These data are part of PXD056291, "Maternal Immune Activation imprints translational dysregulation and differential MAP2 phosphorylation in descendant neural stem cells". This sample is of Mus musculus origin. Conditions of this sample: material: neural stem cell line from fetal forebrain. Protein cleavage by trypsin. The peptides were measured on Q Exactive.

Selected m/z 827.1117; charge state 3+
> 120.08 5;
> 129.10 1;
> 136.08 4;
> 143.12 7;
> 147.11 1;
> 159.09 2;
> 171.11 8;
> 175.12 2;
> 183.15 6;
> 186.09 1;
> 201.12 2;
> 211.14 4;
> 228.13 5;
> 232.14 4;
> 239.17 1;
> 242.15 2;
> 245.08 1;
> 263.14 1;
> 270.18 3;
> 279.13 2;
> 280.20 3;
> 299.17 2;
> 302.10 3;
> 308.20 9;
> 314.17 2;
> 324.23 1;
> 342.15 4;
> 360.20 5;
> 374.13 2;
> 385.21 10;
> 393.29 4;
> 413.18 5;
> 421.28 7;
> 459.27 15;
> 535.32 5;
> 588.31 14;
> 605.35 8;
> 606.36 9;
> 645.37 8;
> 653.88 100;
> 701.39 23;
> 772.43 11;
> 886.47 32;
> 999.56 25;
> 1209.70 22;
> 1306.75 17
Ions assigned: 175.12 [y(1) +R]; 232.14 [y(2) +G]; 360.20 [y(3) +Q]; 459.27 [y(4) +V]; 588.31 [y(5) +E]; 701.39 [y(6) +L]; 772.43 [y(7) +A]; 886.47 [y(8) +N]; 999.56 [y(9) +L]; 1209.70 [y(11) +PI]; 605.35 [y(11)^2+]; 1306.75 [y(12) +P]; 653.88 [y(12)^2+]; 171.11 [b(2) +AV]; 270.18 [b(3) +V]; 385.21 [b(4) +D]; 645.37 [y(12)-NH3^2+]; 143.12 [a(2)]; 183.15 [internal LP-CO]; 186.09 [internal NA]; 211.14 [internal LP]; 228.13 [internal VQ]; 245.08 [internal DE]; 299.17 [internal LNA]; 302.10 [internal DEG]; 308.20 [internal LPP]; 314.17 [internal VVD]; 324.23 [internal PIL]; 421.28 [internal LPPI]; 535.32 [internal PPILN]; 606.36 [internal PPILNA]; 120.08 [immonium F]
Top candidate: AVVDVQFDEGLPPILNALEVQGR
Match probability: 0.99
Modifications: none
Molecular formula: C111H179N29O35
Theoretical neutral mass: 2478.3118 Da
Precursor error: +0.6 ppm
Matched intensity: 92%
Species: Mus musculus
Cleavage: one end was not made by the enzyme
Order not shown by the fragments: A1-V2, V5-L11, P13-I14